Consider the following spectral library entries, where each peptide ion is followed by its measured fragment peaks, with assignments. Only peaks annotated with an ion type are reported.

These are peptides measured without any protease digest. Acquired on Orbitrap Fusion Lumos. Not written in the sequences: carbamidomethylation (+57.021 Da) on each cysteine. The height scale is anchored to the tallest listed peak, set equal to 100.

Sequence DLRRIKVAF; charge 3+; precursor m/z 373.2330
120.081 70 immonium F
166.086 44 y1
201.123 9 a2
237.123 5 y2
383.239 3 b6-NH3^2
426.292 2 int LRR
441.288 13 b7^2
468.291 2 b8-NH3^2
524.293 4 b4-NH3
541.318 10 b4
637.376 7 b5-NH3
654.403 6 b5
765.471 7 b6-NH3
782.496 64 b6
853.570 100 a7
863.552 34 b7-H2O
881.571 2 b7
924.607 90 a8
952.601 23 b8
1117.678 10 prec
Confidence: 99%

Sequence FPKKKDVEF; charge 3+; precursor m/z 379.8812
102.055 2 immonium E
120.081 100 immonium F
166.086 20 y1
217.133 3 a2
226.154 4 int PK
245.127 2 b2
257.196 2 int KK
277.117 4 y2-H2O
354.248 1 int PKK
372.722 2 b6^2
471.292 3 int KKDV
472.238 1 int KDVE
484.286 2 b4-NH3
500.318 1 int KKKD
597.370 5 int PKKKD
696.439 17 int PKKKDV
726.422 1 b6-H2O
747.400 3 y6-H2O
765.413 3 y6
815.510 6 a7
843.501 5 b7
875.495 2 y7-H2O
893.509 4 y7
944.553 6 a8
954.540 1 b8-H2O
972.547 9 b8
990.558 5 y8
Confidence: 99%

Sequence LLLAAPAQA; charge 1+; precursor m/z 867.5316
101.071 4 immonium Q
199.180 12 a2
200.102 27 y2-H2O
218.113 34 y2
227.175 28 b2
240.134 5 int AAP
256.165 36 int LAA
289.150 13 y3
297.155 50 int PAQ
298.212 25 int LLA
311.170 2 int AAPA
340.258 27 b3
353.217 2 int LAAP
368.192 12 y4-H2O
369.176 15 y4-NH3
369.248 35 int LLAA
383.301 6 a4
386.202 100 y4
411.295 15 b4
440.212 2 y5-NH3
454.337 8 a5
457.239 21 y5
482.332 6 b5
579.385 3 b6
Confidence: 99%

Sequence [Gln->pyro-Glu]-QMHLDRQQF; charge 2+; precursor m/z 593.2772
101.071 1 immonium Q
110.071 11 immonium H
120.081 4 immonium F
223.155 1 int HL-CO
251.149 1 int HL
276.133 3 y2-H2O
277.117 3 y2-NH3
294.144 1 y2
352.142 11 a3
380.137 38 b3
465.226 6 a4
493.221 7 b4
528.252 2 int DRQQ
561.273 2 y4-NH3
578.303 9 y4
584.270 4 prec-H2O^2
608.248 8 b5
676.303 7 y5-NH3
693.329 39 y5
747.322 1 b6-NH3
764.349 10 b6
789.387 8 y6-NH3
806.413 46 y6
864.412 10 a7
875.380 3 b7-NH3
892.407 25 b7
926.447 9 y7-NH3
943.472 40 y7
992.466 27 a8
1003.434 6 b8-NH3
1020.465 46 b8
1185.543 100 prec
Confidence: 99%

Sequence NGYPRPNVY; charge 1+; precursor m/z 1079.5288
136.075 19 immonium Y
172.071 13 b2
212.102 33 int PN
254.160 19 int PR
311.170 35 int PNV
335.134 26 b3
492.243 60 y4
560.290 18 a5
571.260 13 b5-NH3
588.285 61 b5
631.316 10 y5-NH3
728.372 39 y6-NH3
745.398 34 y6
771.388 8 a7
799.384 9 b7
870.457 64 a8
898.455 18 b8
1061.521 11 prec-H2O
1062.493 100 prec-NH3
Confidence: 99%

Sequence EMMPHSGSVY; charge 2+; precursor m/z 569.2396
102.055 5 a1
104.053 11 immonium M
110.071 5 immonium H
136.075 72 immonium Y
182.081 100 y1
233.094 33 a2
235.118 10 int PH
261.089 22 b2
281.148 6 y2
374.118 6 b3-H2O
466.203 12 int PHSGS
565.270 13 int PHSGSV
608.230 14 b5-H2O
649.292 22 y6
695.263 10 b6-H2O
728.334 5 y7-H2O
746.345 47 y7
752.281 18 b7-H2O
839.315 91 b8-H2O
857.325 31 b8
877.385 31 y8
938.381 45 b9-H2O
956.393 17 b9
Confidence: 99%